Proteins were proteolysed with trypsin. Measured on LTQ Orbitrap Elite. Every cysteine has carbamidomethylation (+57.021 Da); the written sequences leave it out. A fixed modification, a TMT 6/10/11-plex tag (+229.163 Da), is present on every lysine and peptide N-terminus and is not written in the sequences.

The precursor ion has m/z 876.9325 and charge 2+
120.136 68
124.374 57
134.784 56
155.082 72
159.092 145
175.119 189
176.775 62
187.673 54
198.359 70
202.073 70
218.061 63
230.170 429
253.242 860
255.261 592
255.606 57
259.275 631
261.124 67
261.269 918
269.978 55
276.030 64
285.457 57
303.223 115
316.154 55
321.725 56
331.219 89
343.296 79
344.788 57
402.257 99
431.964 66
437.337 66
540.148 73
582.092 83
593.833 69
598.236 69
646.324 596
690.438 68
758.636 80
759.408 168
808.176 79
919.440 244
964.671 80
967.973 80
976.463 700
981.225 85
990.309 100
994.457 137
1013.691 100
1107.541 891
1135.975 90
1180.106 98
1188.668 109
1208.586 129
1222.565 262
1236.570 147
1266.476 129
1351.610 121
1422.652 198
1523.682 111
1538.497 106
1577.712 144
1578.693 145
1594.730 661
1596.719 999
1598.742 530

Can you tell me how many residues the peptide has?
13 residues long.

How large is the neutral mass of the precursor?
Computed: 1751.850 Da. Method: (m/z − 1.00728) × 2.

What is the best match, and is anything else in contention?
TAEDLCGPYVWGR
How sure: 0.99
Could also be: none

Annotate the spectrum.
y(9) at 1107.54, b(7) at 976.46, b(4) at 646.32, cleaved tag at 230.17, y(10) at 1222.57, b(6) at 919.44, y(12) at 1422.65, y(1) at 175.12, b(5) at 759.41, b(9) at 1236.57, Imm-W at 159.09, y(8) at 994.46, a(9) at 1208.59, y(11) at 1351.61, a(1) at 303.22, b(2) at 402.26, b(1) at 331.22

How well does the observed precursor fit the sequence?
Since the calculated m/z is 876.9325, the error works out to 0.0 ppm.

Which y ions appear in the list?
y1, y8, y9, y10, y11 and y12.

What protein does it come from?
Leukotriene A(4) hydrolase (MGAL_10B066083, A0A8B6ELP5), residues 221 to 233.